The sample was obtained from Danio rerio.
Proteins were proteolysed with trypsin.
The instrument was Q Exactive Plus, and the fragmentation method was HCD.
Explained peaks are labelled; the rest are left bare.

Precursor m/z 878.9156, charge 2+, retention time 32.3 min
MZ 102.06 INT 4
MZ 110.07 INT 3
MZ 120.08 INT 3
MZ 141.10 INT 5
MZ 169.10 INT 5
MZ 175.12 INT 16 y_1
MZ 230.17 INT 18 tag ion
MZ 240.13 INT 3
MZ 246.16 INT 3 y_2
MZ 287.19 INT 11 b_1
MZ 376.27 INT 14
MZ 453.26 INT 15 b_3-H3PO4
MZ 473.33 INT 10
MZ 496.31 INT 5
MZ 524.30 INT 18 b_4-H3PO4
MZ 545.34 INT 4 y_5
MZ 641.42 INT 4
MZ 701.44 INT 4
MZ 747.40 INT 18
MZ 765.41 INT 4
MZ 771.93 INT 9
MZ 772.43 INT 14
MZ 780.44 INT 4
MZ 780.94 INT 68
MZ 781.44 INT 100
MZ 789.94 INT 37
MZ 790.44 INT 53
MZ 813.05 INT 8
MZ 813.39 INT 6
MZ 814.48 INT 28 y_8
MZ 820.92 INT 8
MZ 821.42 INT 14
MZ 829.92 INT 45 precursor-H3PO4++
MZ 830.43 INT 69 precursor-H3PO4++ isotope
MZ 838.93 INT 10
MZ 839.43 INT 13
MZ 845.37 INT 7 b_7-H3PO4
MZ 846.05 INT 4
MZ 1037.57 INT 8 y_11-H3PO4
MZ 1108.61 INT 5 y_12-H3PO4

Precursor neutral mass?
M = (m/z − 1.00728) × 2 = 1755.817 Da.

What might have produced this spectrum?
(+229.16)-GPS(+79.97)APGS(+79.97)PATSIVAR - 95%

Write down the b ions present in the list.
b1.